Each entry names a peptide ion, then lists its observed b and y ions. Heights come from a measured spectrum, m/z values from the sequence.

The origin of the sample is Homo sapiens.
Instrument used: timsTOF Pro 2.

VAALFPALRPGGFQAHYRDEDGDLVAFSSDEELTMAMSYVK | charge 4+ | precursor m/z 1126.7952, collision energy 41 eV
246.181|35 = y2
355.234|43 = b4
409.245|51 = y3
415.201|63 = y7 2+
470.292|55 = b9 2+
496.277|100 = y4
502.302|22 = b5
599.355|21 = b6
627.317|38 = y5
698.354|40 = y6
783.476|27 = b8
829.395|11 = y7
869.389|34 = y15 2+
904.908|60 = y16 2+
930.442|38 = y8
939.577|47 = b9
1043.526|44 = y9
1099.069|27 = b20 2+
1154.522|24 = y21 2+
1156.582|12 = b21 2+
1172.569|23 = y10
1242.606|38 = b23 2+
1301.612|10 = y11
1348.683|22 = b25 2+
1384.201|21 = b26 2+
1416.639|19 = y12
1436.139|22 = y25 2+
1457.735|38 = b27 2+
1501.251|11 = b28 2+
1503.671|10 = y13
1504.668|33 = y26 2+

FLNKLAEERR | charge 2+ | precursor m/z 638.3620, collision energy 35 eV
261.160|48 = b2
460.263|100 = y3
616.382|60 = b5
660.342|92 = y5
773.426|23 = y6
945.504|62 = b8

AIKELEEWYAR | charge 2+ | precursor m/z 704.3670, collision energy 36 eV
246.156|33 = y2
409.219|15 = y3
442.266|74 = b4
595.299|14 = y4
684.393|15 = b6
724.341|21 = y5
853.384|100 = y6
966.468|33 = y7
1095.510|27 = y8
1223.605|52 = y9

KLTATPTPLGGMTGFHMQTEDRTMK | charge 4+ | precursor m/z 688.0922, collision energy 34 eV
325.668|41 = y5 2+
343.234|50 = b3
357.213|56 = b7 2+
414.271|25 = b4
440.713|42 = y7 2+
490.792|70 = b10 2+
504.743|79 = y8 2+
515.319|59 = b5
519.303|18 = b11 2+
535.302|41 = y4
612.372|13 = b6
638.792|28 = y10 2+
650.329|66 = y5
713.419|100 = b7
740.837|49 = y12 2+
791.361|44 = y13 2+
856.881|18 = y14 2+
880.419|11 = y7
885.392|33 = y15 2+
913.903|97 = y16 2+
970.445|56 = y17 2+
1008.478|20 = y8
1018.971|41 = y18 2+
1037.599|24 = b11
1050.516|9 = b20 2+
1118.021|44 = y20 2+
1139.518|9 = y9
1276.577|34 = y10
1480.667|23 = y12
1581.715|33 = y13

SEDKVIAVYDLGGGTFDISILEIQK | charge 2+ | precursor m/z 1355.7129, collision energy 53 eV
460.204|74 = b4
559.272|65 = b5
672.356|100 = b6
842.462|46 = b8
1590.874|21 = y15

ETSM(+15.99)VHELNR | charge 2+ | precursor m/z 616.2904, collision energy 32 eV
289.162|45 = y2
402.246|67 = y3
531.289|39 = y4
564.233|49 = b5
668.347|100 = y5
767.416|11 = y6
830.335|24 = b7
914.451|11 = y7
1057.462|23 = b9

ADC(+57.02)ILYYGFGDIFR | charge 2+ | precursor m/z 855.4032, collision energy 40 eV
322.187|36 = y2
347.102|74 = b3
435.271|67 = y3
460.186|14 = b4
550.298|38 = y4
573.270|14 = b5
607.320|79 = y5
736.333|38 = b6
754.388|40 = y6
811.410|61 = y7
974.473|100 = y8
1137.536|54 = y9
1250.620|36 = y10

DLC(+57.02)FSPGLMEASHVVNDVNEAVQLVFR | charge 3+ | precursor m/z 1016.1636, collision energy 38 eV
322.187|46 = y2
389.149|71 = b3
421.256|44 = y3
536.217|40 = b4
623.249|63 = b5
662.398|52 = y5
761.467|39 = y6
772.847|29 = b14 2+
890.408|24 = b8
936.916|29 = b17 2+
1075.589|31 = y9
1079.042|45 = y19 2+
1107.993|29 = b20 2+
1212.621|100 = y22 2+
1256.137|60 = y23 2+
1289.685|12 = y11
1313.617|36 = b24 2+
1329.671|55 = y24 2+
1363.152|11 = b25 2+
1409.686|26 = y25 2+

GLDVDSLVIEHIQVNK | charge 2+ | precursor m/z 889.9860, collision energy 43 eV
261.156|44 = y2
286.140|89 = b3
360.224|52 = y3
385.208|42 = b4
488.283|58 = y4
500.235|19 = b5
587.267|56 = b6
601.367|20 = y5
700.351|47 = b7
738.426|73 = y6
799.420|10 = b8
867.468|100 = y7
912.504|10 = b9
980.552|89 = y8
1041.546|19 = b10
1079.621|29 = y9
1178.605|66 = b11
1192.705|33 = y10
1279.737|21 = y11
1291.689|21 = b12
1394.764|31 = y12
1419.748|9 = b13
1493.832|20 = y13
1608.859|38 = y14